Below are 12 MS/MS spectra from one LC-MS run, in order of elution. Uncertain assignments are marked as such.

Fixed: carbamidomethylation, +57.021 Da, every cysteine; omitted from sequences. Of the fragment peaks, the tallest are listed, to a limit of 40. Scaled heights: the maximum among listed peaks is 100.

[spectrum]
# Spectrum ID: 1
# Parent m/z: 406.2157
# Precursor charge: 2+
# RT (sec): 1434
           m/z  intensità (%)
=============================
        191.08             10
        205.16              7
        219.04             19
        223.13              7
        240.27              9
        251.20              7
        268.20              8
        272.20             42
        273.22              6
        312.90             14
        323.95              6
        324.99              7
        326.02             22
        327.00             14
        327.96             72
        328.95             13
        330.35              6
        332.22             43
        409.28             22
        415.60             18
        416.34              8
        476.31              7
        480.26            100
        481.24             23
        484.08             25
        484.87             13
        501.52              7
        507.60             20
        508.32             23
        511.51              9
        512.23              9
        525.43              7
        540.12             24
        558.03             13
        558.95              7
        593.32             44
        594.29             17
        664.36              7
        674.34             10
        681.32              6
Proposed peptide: none found
Measured neutral mass: 810.417 Da

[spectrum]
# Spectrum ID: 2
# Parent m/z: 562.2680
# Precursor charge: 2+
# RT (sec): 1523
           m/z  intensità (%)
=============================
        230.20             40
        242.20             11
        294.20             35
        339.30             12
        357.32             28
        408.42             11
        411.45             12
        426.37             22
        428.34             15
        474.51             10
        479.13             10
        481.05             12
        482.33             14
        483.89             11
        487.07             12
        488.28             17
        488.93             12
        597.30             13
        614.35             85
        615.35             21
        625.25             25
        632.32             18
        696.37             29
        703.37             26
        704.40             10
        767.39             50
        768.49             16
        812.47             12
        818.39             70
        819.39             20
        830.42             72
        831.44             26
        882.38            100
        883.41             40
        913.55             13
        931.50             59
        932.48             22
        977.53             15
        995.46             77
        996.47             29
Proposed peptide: no confident match
Measured neutral mass: 1122.521 Da

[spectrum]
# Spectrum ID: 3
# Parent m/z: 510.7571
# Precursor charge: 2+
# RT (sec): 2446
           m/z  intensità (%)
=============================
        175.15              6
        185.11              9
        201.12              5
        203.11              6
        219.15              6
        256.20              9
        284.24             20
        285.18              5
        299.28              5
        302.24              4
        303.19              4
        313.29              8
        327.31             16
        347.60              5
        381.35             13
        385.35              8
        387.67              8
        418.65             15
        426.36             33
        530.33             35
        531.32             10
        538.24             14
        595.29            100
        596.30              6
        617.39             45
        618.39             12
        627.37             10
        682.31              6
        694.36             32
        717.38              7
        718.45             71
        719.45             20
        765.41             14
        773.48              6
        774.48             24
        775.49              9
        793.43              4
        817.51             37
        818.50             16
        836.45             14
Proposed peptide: ALAAVGSM[Oxidation]ER, 90%
Mods: oxidation on M8
Mass error: -7.2 ppm
Bonds covered: 7 of 9
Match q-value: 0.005
Measured neutral mass: 1019.500 Da
Annotation:
175.15 → y1+
538.24 → y4+
595.29 → y5+
694.36 → y6+
765.41 → y7+
836.45 → y8+
418.65 → y8++
185.11 → b2+
256.20 → b3+
327.31 → b4+
426.36 → b5+
717.38 → b8+
299.28 → a4+
596.30 → y5+ 13C

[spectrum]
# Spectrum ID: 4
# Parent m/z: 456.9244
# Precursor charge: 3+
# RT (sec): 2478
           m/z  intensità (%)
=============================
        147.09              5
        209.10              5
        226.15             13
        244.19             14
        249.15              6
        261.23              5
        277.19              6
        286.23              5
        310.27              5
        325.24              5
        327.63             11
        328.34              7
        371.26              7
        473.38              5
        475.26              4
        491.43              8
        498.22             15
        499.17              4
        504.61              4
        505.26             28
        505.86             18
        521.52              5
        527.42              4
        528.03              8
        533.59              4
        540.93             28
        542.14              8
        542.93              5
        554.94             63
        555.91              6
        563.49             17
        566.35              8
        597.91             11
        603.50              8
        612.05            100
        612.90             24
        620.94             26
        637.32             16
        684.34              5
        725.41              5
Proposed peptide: REPDRIEIVNK, 90%
Mods: none
Mass error: -0.5 ppm
Bonds covered: 7 of 10
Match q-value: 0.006
Measured neutral mass: 1367.751 Da
Annotation:
147.09 → y1+
261.23 → y2+
473.38 → y4+
286.23 → b2+
498.22 → b4+
327.63 → b5++
505.26 → b8++
554.94 → b9++
612.05 → b10++
244.19 → y2-NH3+
597.91 → y10-H2O++
637.32 → b5-NH3+
499.17 → b4+ 13C

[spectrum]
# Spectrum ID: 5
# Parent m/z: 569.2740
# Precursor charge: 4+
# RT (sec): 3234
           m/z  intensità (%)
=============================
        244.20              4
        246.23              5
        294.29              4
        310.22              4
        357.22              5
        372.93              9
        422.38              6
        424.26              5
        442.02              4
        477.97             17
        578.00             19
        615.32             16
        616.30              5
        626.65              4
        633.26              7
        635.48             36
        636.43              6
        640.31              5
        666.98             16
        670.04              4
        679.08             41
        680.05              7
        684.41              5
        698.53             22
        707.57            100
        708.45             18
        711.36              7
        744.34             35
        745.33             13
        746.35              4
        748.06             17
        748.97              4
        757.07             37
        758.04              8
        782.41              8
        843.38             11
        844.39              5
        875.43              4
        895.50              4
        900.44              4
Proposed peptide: EM[Oxidation]TRVEVGSDAEAQAHATEVK, 99%
Mods: oxidation on M2
Mass error: +3.3 ppm
Bonds covered: 10 of 20
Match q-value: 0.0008
Measured neutral mass: 2273.067 Da
Annotation:
246.23 → y2+
684.41 → y6+
477.97 → y9++
578.00 → y11++
635.48 → y12++
679.08 → y13++
707.57 → y14++
757.07 → y15++
666.98 → y19+++
633.26 → b5+
357.22 → y3-H2O+
698.53 → y14-H2O++
748.06 → y15-H2O++
615.32 → b5-H2O+
744.34 → b6-H2O+
843.38 → b7-H2O+

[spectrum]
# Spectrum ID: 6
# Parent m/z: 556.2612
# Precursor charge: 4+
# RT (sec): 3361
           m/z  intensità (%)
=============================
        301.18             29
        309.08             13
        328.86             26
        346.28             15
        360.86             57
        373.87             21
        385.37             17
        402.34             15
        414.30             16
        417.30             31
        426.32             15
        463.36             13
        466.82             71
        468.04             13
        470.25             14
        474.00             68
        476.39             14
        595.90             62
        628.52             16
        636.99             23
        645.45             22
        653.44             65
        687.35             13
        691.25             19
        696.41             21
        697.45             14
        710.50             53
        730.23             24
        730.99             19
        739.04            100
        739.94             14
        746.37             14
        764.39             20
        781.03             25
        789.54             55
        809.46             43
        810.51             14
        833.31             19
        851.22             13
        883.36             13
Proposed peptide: VRNQFTGNDEEPDERLM[Oxidation]R, 90%
Mods: oxidation on M17
Mass error: -1.1 ppm
Bonds covered: 7 of 17
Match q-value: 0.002
Measured neutral mass: 2221.016 Da
Annotation:
360.86 → y5++
466.82 → y7++
595.90 → y9++
653.44 → y10++
710.50 → y11++
474.00 → y11+++
739.04 → y12++
789.54 → y13++
645.45 → b5+
746.37 → b6+
373.87 → b6++
402.34 → b7++
417.30 → y3-H2O+
636.99 → b11-H2O++

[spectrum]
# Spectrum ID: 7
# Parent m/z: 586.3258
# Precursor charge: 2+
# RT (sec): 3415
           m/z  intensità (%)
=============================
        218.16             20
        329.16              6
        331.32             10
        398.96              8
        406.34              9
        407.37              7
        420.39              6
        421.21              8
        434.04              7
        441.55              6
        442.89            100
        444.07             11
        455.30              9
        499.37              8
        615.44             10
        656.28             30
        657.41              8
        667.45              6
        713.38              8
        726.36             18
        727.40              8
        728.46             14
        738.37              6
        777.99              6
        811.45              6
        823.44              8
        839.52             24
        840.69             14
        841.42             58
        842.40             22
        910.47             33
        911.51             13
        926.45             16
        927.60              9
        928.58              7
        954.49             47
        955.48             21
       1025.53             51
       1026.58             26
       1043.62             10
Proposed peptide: DGDRLVGQIAK, 98%
Mods: none
Mass error: +1.2 ppm
Bonds covered: 8 of 10
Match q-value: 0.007
Measured neutral mass: 1170.637 Da
Annotation:
218.16 → y2+
331.32 → y3+
615.44 → y6+
728.46 → y7+
442.89 → y8++
656.28 → b6+
713.38 → b7+
841.42 → b8+
421.21 → b8++
954.49 → b9+
1025.53 → b10+
499.37 → y5-NH3+
823.44 → b8-H2O+
926.45 → a9+
657.41 → b6+ 13C
842.40 → b8+ 13C
955.48 → b9+ 13C
1026.58 → b10+ 13C

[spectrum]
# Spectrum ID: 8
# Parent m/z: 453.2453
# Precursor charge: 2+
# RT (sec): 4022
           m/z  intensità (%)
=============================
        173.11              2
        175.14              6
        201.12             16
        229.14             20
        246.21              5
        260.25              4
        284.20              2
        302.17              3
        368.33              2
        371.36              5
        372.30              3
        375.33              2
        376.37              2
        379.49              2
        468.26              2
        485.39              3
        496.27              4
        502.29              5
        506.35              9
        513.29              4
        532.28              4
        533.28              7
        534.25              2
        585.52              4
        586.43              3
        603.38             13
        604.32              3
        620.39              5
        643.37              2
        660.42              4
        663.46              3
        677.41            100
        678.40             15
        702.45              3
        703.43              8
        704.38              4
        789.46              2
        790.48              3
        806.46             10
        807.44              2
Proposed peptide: VEGNLFAR, 99%
Mods: none
Mass error: -0.7 ppm
Bonds covered: 7 of 7
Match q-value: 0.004
Measured neutral mass: 904.476 Da
Annotation:
175.14 → y1+
246.21 → y2+
506.35 → y4+
620.39 → y5+
677.41 → y6+
806.46 → y7+
229.14 → b2+
513.29 → b5+
375.33 → y3-H2O+
603.38 → y5-NH3+
789.46 → y7-NH3+
496.27 → b5-NH3+
643.37 → b6-NH3+
201.12 → a2+
703.43 → a7+
604.32 → y5-NH3+ 13C
678.40 → y6+ 13C
807.44 → y7+ 13C

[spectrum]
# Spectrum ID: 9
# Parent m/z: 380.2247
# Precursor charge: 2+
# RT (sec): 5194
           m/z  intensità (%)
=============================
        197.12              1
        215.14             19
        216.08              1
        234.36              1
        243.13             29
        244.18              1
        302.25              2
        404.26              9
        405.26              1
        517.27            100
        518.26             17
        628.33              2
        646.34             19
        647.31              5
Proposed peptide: unidentified
Measured neutral mass: 758.435 Da

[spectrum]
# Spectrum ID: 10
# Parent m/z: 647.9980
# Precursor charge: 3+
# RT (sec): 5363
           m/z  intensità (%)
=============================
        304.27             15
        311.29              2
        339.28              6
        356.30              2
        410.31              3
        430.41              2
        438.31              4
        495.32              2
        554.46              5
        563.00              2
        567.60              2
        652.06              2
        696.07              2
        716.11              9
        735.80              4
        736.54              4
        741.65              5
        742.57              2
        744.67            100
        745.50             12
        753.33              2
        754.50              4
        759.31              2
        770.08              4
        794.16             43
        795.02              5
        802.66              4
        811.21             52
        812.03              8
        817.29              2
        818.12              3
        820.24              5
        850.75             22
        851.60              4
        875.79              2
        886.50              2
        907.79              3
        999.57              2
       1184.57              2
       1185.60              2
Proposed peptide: QNLVGQLNSEIGNRDER, 98%
Mods: none
Mass error: +3.0 ppm
Bonds covered: 8 of 16
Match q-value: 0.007
Measured neutral mass: 1940.972 Da
Annotation:
304.27 → y2+
430.41 → y7++
716.11 → y12++
744.67 → y13++
794.16 → y14++
850.75 → y15++
907.79 → y16++
356.30 → b3+
753.33 → b7+
820.24 → b15++
339.28 → b3-NH3+
438.31 → b4-NH3+
811.21 → b15-H2O++

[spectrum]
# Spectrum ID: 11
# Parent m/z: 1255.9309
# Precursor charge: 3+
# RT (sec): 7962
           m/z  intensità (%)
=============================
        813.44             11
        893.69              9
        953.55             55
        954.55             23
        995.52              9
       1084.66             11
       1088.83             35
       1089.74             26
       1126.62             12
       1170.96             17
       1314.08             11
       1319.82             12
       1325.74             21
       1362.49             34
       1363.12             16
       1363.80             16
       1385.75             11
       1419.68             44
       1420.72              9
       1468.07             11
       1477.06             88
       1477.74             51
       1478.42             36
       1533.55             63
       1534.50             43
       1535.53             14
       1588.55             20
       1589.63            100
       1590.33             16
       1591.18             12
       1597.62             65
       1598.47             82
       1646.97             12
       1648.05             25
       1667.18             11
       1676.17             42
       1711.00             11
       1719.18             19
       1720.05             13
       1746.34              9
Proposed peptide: no peptide assigned
Measured neutral mass: 3764.771 Da

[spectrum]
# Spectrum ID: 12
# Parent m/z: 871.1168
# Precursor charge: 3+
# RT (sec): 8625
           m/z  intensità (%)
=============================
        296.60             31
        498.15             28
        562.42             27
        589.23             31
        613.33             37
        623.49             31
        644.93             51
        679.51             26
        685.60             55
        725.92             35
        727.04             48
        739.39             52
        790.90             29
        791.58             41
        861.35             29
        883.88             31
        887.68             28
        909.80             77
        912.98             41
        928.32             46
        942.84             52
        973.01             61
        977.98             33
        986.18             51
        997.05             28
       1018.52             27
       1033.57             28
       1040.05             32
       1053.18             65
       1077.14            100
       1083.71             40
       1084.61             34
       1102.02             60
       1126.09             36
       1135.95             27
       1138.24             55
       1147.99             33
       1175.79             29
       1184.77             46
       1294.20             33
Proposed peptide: not identified
Measured neutral mass: 2610.329 Da

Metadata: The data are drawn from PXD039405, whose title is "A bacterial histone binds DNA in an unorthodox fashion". Recorded for this sample: organism: Bdellovibrio bacteriovorus; material: cells; extract: sucrose gradient top fraction (soluble cytosolic proteins); method: LTQ Orbitrap Velos, CID, 120 min stepped gradient. Peptides were generated by digestion with trypsin. Peptide fragmentation: CID. Fragment tolerance: 0.5 m/z.